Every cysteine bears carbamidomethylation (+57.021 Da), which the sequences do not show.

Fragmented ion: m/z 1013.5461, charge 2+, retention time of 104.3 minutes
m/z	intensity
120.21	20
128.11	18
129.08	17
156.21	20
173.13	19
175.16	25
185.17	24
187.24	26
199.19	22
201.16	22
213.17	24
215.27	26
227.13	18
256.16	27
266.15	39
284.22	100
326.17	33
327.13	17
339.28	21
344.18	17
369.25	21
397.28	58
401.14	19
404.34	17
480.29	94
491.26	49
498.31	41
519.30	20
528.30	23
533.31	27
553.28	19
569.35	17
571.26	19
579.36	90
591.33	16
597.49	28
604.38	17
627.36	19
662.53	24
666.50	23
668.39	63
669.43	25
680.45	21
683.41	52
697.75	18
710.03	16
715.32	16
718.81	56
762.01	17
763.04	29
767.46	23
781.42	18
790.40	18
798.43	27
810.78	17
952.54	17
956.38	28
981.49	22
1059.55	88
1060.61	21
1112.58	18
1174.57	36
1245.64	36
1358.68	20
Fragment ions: {"y5": 491.26, "y6": 604.38, "y7": 790.40, "y10": 1059.55, "y11": 1174.57, "y12": 1245.64, "y13": 1358.68, "y14++": 715.32, "b1": 156.21, "b2": 284.22, "b3": 397.28, "b4": 498.31, "b5": 597.49, "b6": 668.39, "b7": 781.42, "b2-H2O": 266.15, "b4-H2O": 480.29, "b5-H2O": 579.36, "a1": 128.11, "a2": 256.16, "a3": 369.25, "a5": 569.35, "b6 iso1": 669.43, "y10 iso1": 1060.61}
Rank 1: [+42.0106]-LQLTVAIADPTAWIAEGSK
Probability: 90%
Alternatives: n/a
Chemical formula: C92H148N22O29
Precursor mass error: -0.3 ppm
Share of listed intensity explained: 51%
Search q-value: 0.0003
Stretches of unproven order: P10-A12, A15-K19

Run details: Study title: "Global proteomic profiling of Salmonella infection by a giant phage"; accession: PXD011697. Taxonomy: Salmonella phage SPN3US. Experimental condition: material: cells; medium: M9CA medium with glucose. Peptides were produced with trypsin as the protease. For these measurements the instrument was Orbitrap Fusion Lumos. Fragment m/z values are accurate only to about 0.5.